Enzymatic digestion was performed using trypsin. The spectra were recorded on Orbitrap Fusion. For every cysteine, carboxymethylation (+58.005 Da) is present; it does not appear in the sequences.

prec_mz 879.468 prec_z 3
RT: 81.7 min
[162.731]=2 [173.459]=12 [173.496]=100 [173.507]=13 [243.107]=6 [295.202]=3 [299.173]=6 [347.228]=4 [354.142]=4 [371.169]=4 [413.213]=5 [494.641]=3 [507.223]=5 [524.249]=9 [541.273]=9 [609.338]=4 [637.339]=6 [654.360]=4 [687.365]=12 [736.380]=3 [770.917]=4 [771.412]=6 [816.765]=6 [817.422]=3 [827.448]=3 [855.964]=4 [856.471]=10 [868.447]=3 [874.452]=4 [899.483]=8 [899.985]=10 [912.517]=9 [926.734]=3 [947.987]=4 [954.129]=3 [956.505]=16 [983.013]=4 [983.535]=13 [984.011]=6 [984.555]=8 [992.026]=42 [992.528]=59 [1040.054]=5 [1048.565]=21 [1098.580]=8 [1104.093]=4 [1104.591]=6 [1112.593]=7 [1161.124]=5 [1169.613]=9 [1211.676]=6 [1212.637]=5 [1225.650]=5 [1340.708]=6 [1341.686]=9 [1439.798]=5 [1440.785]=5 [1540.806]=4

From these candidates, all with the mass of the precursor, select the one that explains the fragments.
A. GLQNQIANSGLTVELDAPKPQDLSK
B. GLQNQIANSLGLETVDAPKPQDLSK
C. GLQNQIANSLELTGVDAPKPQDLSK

Choice A, GLQNQIANSGLTVELDAPKPQDLSK.

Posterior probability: 0.99
Peak identities: 243.107 internal-QN; 299.173 b3; 347.228 y3; 371.169 internal-QNQ; 413.213 b4; 524.249 b5-17; 541.273 b5; 637.339 b6-17; 654.360 b6; 687.365 y6; 770.917 y14(2+); 771.412 y14(2+) iso1; 827.448 y15(2+); 855.964 y16(2+); 899.483 y17(2+); 899.985 y17(2+) iso1; 912.517 y8; 947.987 y18-17(2+); 956.505 y18(2+); 983.013 y19-18(2+); 983.535 y9; 992.026 y19(2+); 992.528 y19(2+) iso1; 1040.054 y20-17(2+); 1048.565 y20(2+); 1098.580 y10; 1104.093 y21-17(2+); 1104.591 y21-17(2+) iso1; 1112.593 y21(2+); 1161.124 y22-17(2+); 1169.613 y22(2+); 1211.676 y11; 1340.708 y12; 1439.798 y13; 1540.806 y14